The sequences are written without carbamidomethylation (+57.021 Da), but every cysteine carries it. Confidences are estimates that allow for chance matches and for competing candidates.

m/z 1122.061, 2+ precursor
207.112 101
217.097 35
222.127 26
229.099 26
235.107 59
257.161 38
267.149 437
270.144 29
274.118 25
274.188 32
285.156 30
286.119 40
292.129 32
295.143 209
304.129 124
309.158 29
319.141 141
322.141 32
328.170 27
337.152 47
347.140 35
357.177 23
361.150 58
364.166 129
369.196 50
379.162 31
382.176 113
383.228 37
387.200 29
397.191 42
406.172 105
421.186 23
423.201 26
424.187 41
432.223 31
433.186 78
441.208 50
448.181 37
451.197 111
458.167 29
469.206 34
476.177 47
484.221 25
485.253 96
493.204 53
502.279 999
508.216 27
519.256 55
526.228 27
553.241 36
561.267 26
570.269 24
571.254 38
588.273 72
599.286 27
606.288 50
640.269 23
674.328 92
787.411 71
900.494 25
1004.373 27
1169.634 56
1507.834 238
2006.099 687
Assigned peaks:
207.112 FS-CO internal
217.097 FS-H2O internal
229.099 PM internal
235.107 FS internal
257.161 y2-NH3
267.149 a2
270.144 PTA internal
274.118 SFG-H2O internal
274.188 y2
285.156 GNL internal
292.129 SFG internal
295.143 b2
304.129 FSS-H2O internal
319.141 FGN internal
322.141 FSS internal
328.170 PMV internal
357.177 SPTA internal
364.166 b3-H2O
379.162 SSFG internal
382.176 b3
383.228 PTAI internal
406.172 SFGN internal
432.223 FGNL internal
451.197 b4-H2O
469.206 b4
485.253 y4-NH3
502.279 y4
674.328 y6
787.411 y7
900.494 y8
1169.634 y11
Likeliest peptide: FFSSFGNLSSPTAILGN[+0.9840]PMVR
Estimated confidence: 0.85
Other possibilities: none
Modified residues: deamidation on N17 | Formula: C102H155N25O30S | Explained intensity: 61% | Backbone bonds with an ion: 9 of 20 | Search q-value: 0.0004 | Observed mass: 2242.107 Da | Residues whose order the peaks leave open: F5-S10, P11-A13, G16-N17, P18-M19, V20-R21

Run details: Sample conditions: extract: tryptic peptide digest. Protease for the digest: trypsin. Instrument used: timsTOF HT.